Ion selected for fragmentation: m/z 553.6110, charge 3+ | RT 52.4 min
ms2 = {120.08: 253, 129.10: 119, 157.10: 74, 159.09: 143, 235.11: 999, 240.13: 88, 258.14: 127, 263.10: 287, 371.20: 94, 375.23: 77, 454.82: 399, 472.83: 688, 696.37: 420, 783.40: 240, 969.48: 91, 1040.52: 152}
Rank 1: DFVTGVAWSPLDHSK
How sure: high, 90%
Chemical formula: C76H111N19O23; Calculated monoisotopic mass: 1657.8100 Da; Mass error: +0.7 ppm; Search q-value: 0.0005; Neutral mass: 1657.811 Da; Stretches of unproven order: D1-F2, V3-V6, P10-D12, H13-K15
Fragment assignments:
y_3: 371.20
y_6: 696.37
y_7: 783.40
y_8: 969.48
y_9: 1040.52
b_2: 263.10
y_1-H2O: 129.10
a_2: 235.11
internal GV: 157.10
internal VTG-H2O: 240.13
internal VTG: 258.14
imm(F): 120.08
imm(W): 159.09

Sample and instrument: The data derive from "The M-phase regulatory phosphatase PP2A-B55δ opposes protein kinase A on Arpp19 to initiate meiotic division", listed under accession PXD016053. Taxon: Xenopus laevis. Digestion was done with trypsin. Instrument of acquisition: Q Exactive Plus.